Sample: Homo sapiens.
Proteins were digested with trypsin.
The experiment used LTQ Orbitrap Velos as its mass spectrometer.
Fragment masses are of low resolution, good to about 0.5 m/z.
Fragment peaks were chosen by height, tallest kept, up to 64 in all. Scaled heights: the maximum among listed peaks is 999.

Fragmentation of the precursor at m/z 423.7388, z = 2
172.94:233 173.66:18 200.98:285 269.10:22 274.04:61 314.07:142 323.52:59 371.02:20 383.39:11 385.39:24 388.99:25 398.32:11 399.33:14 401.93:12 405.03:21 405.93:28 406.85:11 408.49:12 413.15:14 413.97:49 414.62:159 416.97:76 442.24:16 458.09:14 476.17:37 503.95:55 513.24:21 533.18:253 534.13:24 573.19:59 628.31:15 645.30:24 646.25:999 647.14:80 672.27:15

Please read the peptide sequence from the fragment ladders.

Neutral precursor mass: 845.463 Da, from m/z 423.7388 at charge 2+.

Here is the y series, read from the C-terminus and starting from water plus a proton (19.018):
y2 274.04: +255.02 = a mass that would fit R + V
y3 388.99: +114.95 = D
y4 476.17: +87.18 = S
y5 533.18: +57.01 = G
y6 646.25: +113.07 = L/I
Last y ion to MH+: 200.22 = a mass that would fit A + E, or C + P, or L/I + S, or T + V

Take a proton (1.007) as the start and read the b series from the N-terminus:
b2 200.98: +199.97 = a mass that would fit A + E, or C + P, or L/I + S, or T + V
b3 314.07: +113.09 = L/I
b 573.19: +259.12 = a mass that would fit C + R, or K/Q + M
b 672.27: +99.08 = V
From the end of the b ladder to the whole peptide (MH+, less water): 156.19 = R

That gives <gap 199.97>LGSDVR; these steps do not settle the rest. Each L may be isoleucine.

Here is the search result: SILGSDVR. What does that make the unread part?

199.97 = SI (calculated 200.116)
Whole peptide: calculated 845.461 Da, measured 845.463.

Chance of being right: 99%
Labelled peaks: a2+ (172.94) | b2+ (200.98) | y2+ (274.04) | b3+ (314.07) | y6++ (323.52) | y3+ (388.99) | parent-H2O++ (414.62) | y4+ (476.17) | y5+ (533.18) | y5+ isotope (534.13) | b6+ (573.19) | y6+ (646.25) | y6+ isotope (647.14) | b7+ (672.27)